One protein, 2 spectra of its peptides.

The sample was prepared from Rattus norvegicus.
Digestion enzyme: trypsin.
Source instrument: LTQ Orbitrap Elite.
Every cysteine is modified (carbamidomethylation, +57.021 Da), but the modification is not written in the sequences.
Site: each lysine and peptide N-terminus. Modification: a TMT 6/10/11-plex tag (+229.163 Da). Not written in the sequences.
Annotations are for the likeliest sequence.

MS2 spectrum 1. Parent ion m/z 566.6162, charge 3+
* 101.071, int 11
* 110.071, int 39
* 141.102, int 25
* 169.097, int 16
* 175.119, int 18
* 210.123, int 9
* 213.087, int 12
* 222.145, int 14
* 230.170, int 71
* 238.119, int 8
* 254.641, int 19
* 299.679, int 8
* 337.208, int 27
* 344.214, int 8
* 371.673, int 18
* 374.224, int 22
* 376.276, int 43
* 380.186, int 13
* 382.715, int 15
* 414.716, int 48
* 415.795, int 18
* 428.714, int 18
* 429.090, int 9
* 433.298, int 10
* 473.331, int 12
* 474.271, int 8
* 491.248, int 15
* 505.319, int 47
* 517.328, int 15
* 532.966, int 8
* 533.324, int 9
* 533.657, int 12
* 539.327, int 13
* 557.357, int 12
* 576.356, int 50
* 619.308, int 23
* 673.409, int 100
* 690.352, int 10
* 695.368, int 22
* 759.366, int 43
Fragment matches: {"y4": 673.409, "intact tag": 230.170, "y3": 576.356, "y2": 505.319, "y1": 376.276, "b5-H3PO4": 759.366, "y4^2+": 337.208, "int PA-CO": 141.102, "b3": 619.308, "int PA": 169.097, "b2": 491.248, "imm(Q)": 101.071, "b1": 344.214}
Proposed peptides:
  NM[Oxidation]QAS[Phospho]PAPAEK: 99%

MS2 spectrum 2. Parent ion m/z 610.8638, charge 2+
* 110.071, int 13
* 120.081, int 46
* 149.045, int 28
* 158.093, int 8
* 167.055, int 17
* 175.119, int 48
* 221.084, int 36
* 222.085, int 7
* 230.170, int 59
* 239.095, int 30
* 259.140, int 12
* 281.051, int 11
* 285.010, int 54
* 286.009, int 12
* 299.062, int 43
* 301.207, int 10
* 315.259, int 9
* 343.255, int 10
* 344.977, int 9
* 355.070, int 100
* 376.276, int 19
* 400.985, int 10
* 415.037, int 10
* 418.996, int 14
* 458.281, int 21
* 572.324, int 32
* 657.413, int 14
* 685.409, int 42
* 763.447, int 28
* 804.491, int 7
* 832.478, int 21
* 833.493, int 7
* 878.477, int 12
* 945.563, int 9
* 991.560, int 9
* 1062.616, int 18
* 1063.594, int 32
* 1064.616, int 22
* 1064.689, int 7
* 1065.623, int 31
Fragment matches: {"intact tag": 230.170, "y1": 175.119, "imm(F)": 120.081, "b4": 685.409, "b3": 572.324, "y6": 763.447, "b2": 458.281, "b5": 832.478, "a4": 657.413, "y2-NH3": 259.140, "y7": 878.477, "b1": 343.255, "a1": 315.259, "b6": 945.563, "y1-NH3": 158.093}
Proposed peptides:
  LDNIFLTR: 99%

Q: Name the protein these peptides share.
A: Zinc phosphodiesterase ELAC protein 2 (Elac2, Q8CGS5).

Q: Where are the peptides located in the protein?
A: LDNIFLTR (99-106), NMQASPAPAEK (465-475).

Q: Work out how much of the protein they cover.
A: Coverage 2% (19/827 residues).